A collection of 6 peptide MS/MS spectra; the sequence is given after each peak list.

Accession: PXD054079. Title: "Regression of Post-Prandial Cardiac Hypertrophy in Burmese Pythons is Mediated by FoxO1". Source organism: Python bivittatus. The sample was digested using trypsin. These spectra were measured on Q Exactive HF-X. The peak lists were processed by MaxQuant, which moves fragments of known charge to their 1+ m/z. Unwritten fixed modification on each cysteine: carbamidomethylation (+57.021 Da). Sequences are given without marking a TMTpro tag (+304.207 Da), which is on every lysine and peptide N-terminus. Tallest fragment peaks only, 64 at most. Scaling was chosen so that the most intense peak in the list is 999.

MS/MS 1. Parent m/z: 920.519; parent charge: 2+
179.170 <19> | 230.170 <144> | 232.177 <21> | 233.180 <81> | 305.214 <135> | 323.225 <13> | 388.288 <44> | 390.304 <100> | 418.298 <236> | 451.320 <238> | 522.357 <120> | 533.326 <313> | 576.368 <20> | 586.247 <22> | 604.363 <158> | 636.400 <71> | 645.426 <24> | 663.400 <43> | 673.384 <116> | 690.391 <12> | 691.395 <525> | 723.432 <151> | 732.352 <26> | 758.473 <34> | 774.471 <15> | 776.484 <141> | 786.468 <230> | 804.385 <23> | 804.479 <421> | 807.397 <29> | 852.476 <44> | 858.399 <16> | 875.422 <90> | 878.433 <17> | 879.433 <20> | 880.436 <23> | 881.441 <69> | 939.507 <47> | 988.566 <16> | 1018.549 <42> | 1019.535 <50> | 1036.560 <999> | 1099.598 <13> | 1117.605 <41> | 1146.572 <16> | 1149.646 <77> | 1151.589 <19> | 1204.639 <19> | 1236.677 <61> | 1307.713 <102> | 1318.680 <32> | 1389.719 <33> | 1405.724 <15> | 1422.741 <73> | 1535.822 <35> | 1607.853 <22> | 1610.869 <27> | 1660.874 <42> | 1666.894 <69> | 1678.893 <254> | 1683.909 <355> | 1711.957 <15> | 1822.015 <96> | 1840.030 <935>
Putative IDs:
1. IDASIPSESNAK, confident, 99%
Assigned peaks: 1036.560 [y(7)], 1840.030 [precursor], 691.395 [b(4)], 804.479 [b(5)], 533.326 [b(2)], 451.320 [y(1)], 418.298 [b(1)], 786.468 [b(5)-H2O], 604.363 [b(3)], 723.432 [y(4)], 776.484 [a(5)], 305.214 [whole tag], 522.357 [y(2)], 673.384 [b(4)-H2O], 1307.713 [y(10)], 390.304 [a(1)], 1149.646 [y(8)], 1422.741 [y(11)], 636.400 [y(3)], 1236.677 [y(9)], 1019.535 [y(7)-NH3], 939.507 [y(6)], 852.476 [y(5)], 663.400 [a(4)], 1018.549 [y(7)-H2O], 1117.605 [b(8)], 1389.719 [b(11)], 1318.680 [b(10)], 586.247 [PSESNA internal], 576.368 [a(3)], 1204.639 [b(9)], 988.566 [b(7)], 1405.724 [y(11)-NH3], 1099.598 [b(8)-H2O]

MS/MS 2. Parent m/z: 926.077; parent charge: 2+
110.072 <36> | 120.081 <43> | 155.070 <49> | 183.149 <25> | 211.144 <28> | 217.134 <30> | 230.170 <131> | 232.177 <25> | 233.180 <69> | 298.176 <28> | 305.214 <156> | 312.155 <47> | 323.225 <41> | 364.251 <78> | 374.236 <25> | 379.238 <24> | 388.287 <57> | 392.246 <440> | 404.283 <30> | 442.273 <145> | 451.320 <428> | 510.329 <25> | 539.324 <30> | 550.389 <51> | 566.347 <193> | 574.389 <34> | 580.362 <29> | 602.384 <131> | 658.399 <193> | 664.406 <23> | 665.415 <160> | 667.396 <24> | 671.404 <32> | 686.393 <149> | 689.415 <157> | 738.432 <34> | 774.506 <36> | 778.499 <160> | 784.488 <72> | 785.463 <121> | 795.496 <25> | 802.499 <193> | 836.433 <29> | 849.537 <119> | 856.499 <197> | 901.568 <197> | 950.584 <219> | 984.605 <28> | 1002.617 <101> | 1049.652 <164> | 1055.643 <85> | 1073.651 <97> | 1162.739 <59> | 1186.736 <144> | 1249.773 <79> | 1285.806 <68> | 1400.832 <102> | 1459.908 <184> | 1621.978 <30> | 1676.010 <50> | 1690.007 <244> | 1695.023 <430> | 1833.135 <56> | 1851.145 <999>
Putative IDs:
1. SPLSIVTALVDK, confident, 99%
Assigned peaks: 1851.145 [precursor], 392.246 [b(1)], 451.320 [y(1)], 950.584 [y(6)], 901.568 [b(6)], 802.499 [b(5)], 566.347 [y(2)], 1459.908 [y(11)], 1049.652 [y(7)], 665.415 [y(3)], 778.499 [y(4)], 689.415 [b(4)], 305.214 [whole tag], 1186.736 [b(9)], 602.384 [b(3)], 849.537 [y(5)], 1400.832 [b(11)], 1002.617 [b(7)], 1073.651 [b(8)], 1055.643 [b(8)-H2O], 1249.773 [y(9)], 364.251 [a(1)], 784.488 [b(5)-H2O], 1285.806 [b(10)], 1162.739 [y(8)], 774.506 [a(5)], 574.389 [a(3)], 671.404 [b(4)-H2O], 211.144 [PL internal], 984.605 [b(7)-H2O], 298.176 [PLS internal], 183.149 [PL-CO internal], 510.329 [PLSIV internal]

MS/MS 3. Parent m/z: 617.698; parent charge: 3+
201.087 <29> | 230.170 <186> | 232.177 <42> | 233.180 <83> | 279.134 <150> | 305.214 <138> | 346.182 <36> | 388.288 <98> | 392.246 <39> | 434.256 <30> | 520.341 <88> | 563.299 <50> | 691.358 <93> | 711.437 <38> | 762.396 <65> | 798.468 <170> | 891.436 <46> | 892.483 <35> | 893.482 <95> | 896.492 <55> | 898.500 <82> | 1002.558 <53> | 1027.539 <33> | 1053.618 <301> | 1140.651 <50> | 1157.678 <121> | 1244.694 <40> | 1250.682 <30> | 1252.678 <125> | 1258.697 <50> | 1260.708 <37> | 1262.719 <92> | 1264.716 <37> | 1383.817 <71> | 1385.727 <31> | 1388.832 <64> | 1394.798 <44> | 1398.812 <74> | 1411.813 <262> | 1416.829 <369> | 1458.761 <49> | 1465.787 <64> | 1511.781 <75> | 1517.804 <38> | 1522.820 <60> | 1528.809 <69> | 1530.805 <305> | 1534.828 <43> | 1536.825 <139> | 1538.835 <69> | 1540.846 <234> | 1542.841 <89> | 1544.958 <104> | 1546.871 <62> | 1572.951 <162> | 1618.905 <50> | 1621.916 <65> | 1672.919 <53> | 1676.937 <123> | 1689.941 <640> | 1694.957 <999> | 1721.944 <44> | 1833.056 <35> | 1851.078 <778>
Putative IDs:
1. SKNDSKPY, probable, 90%
Assigned peaks: 1851.078 [precursor], 1053.618 [b(4)], 798.468 [y(4)], 1572.951 [b(6)], 279.134 [y(2)], 305.214 [whole tag], 1544.958 [a(6)], 1140.651 [b(5)], 392.246 [b(1)], 711.437 [y(3)], 1027.539 [y(6)]

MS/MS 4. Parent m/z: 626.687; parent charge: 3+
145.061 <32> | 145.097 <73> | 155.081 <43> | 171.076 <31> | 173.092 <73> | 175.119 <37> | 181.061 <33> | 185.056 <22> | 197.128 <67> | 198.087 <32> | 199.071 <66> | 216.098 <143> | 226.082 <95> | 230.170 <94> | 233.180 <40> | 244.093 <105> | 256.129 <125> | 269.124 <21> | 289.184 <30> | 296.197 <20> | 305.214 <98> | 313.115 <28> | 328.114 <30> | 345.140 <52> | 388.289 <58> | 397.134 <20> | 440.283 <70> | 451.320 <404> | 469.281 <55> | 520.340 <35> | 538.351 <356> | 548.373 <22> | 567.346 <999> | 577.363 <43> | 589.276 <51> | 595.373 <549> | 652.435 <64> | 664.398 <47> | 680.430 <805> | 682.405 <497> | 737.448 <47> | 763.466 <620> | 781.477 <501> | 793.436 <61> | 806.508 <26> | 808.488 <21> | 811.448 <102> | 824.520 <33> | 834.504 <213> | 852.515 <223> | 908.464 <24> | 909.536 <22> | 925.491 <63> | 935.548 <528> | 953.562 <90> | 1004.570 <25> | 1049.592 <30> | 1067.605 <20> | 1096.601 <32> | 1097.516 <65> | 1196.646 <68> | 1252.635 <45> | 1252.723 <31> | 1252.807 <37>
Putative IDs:
1. YVITATNESGSK, confident, 99%
Assigned peaks: 567.346 [b(2)], 680.430 [b(3)], 763.466 [b(4)-H2O], 595.373 [y(3)], 935.548 [b(6)-H2O], 781.477 [b(4)], 682.405 [y(4)], 451.320 [y(1)], 538.351 [y(2)], 852.515 [b(5)], 834.504 [b(5)-H2O], 216.098 [TN internal], 244.093 [NE internal], 811.448 [y(5)], 305.214 [whole tag], 226.082 [NE-H2O internal], 953.562 [b(6)], 145.097 [TA-CO internal], 173.092 [TA internal], 440.283 [a(1)], 1196.646 [b(8)], 652.435 [a(3)], 925.491 [y(6)], 793.436 [y(5)-H2O], 345.140 [TNE internal], 664.398 [y(4)-H2O], 155.081 [TA-H2O internal], 577.363 [y(3)-H2O], 520.340 [y(2)-H2O], 824.520 [a(5)], 145.061 [SG internal], 198.087 [TN-H2O internal], 289.184 [y(3)-H2O++], 1049.592 [b(7)-H2O], 908.464 [y(6)-NH3], 1067.605 [b(7)]

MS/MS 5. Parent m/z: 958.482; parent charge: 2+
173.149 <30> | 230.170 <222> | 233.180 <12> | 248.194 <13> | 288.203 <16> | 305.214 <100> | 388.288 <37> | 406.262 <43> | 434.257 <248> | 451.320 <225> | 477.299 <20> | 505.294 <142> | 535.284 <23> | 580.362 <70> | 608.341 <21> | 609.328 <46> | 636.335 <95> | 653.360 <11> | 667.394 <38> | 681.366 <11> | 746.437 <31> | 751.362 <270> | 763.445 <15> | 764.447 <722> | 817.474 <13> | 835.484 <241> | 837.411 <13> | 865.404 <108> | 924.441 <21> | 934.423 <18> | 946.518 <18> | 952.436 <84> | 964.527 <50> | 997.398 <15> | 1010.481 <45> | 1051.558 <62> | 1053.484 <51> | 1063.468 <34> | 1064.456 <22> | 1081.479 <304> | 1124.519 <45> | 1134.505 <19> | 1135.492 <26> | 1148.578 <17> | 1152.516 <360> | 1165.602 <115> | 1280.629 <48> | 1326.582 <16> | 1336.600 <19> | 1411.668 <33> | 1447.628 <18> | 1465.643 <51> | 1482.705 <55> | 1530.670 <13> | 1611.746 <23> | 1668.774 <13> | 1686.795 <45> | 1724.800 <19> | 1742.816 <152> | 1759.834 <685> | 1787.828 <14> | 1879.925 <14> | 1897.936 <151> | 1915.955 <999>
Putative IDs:
1. EAMDNSEAPSEK, confident, 99%
Assigned peaks: 1915.955 [precursor], 764.447 [y(4)], 1152.516 [b(8)], 1081.479 [b(7)], 751.362 [b(4)], 434.257 [b(1)], 835.484 [y(5)], 451.320 [y(1)], 505.294 [b(2)], 1165.602 [y(8)], 865.404 [b(5)], 305.214 [whole tag], 636.335 [b(3)], 952.436 [b(6)], 580.362 [y(2)], 1051.558 [y(7)], 1482.705 [y(11)], 1053.484 [a(7)], 1465.643 [b(11)], 964.527 [y(6)], 1280.629 [y(9)], 1124.519 [a(8)], 406.262 [a(1)], 667.394 [y(3)], 1063.468 [b(7)-H2O], 1411.668 [y(10)], 746.437 [y(4)-H2O], 1135.492 [b(8)-NH3], 1064.456 [b(7)-NH3], 608.341 [a(3)], 924.441 [a(6)], 477.299 [a(2)], 1336.600 [b(10)], 1134.505 [b(8)-H2O], 934.423 [b(6)-H2O], 1447.628 [b(11)-H2O], 946.518 [y(6)-H2O], 1148.578 [y(8)-NH3], 837.411 [a(5)], 817.474 [y(5)-H2O]

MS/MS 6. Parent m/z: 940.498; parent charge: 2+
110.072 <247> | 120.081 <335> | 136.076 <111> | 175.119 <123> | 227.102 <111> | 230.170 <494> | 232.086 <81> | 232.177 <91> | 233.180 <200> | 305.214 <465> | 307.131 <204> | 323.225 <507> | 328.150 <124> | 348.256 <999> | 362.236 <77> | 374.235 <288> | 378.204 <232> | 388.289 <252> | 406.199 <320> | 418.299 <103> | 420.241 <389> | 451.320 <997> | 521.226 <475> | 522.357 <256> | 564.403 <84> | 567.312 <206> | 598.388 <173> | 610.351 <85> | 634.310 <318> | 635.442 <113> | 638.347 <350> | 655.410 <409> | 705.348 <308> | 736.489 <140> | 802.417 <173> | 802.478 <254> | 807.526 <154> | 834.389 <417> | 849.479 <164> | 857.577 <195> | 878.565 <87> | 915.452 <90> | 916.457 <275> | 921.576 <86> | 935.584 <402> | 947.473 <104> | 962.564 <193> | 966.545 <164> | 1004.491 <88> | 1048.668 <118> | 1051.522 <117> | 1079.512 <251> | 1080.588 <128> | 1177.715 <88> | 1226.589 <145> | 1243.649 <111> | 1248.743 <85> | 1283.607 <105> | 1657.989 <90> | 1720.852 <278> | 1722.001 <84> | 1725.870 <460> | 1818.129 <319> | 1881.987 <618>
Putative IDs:
1. DFAYNYFGFK, confident, 99%
Assigned peaks: 451.320 [y(1)], 305.214 [whole tag], 655.410 [y(3)], 420.241 [b(1)], 638.347 [b(3)], 120.081 [Imm-F], 802.478 [y(4)], 567.312 [b(2)], 598.388 [y(2)], 136.076 [Imm-Y], 915.452 [b(5)], 610.351 [a(3)]